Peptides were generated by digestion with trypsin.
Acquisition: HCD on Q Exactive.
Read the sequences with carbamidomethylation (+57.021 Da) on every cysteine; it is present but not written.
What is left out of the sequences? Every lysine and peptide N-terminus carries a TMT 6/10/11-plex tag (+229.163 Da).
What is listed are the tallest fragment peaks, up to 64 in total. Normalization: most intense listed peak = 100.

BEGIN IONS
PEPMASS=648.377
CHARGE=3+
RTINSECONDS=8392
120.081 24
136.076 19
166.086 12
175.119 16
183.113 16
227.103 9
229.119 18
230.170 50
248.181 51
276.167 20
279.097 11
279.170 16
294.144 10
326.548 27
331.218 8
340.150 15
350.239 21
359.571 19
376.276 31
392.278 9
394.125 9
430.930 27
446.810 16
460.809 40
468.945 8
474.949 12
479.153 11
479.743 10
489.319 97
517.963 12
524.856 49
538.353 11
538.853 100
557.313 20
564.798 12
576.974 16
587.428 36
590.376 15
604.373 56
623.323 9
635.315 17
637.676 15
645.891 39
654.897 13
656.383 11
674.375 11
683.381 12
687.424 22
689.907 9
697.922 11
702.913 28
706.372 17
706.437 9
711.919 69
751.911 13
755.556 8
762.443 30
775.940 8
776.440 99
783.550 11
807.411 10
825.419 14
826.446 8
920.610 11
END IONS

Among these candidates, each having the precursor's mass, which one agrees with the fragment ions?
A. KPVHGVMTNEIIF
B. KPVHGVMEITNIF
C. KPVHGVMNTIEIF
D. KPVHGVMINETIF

(A)

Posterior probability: 99%
Annotation: 166.09 -> y1 | 279.17 -> y2 | 587.43 -> b1 | 783.55 -> b3 | 392.28 -> b3^2 | 920.61 -> b4 | 460.81 -> b4^2 | 489.32 -> b5^2 | 538.85 -> b6^2 | 604.37 -> b7^2 | 654.90 -> b8^2 | 711.92 -> b9^2 | 776.44 -> b10^2 | 645.89 -> b8-H2O^2 | 702.91 -> b9-H2O^2 | 755.56 -> a3 | 120.08 -> imm(F) | 230.17 -> whole tag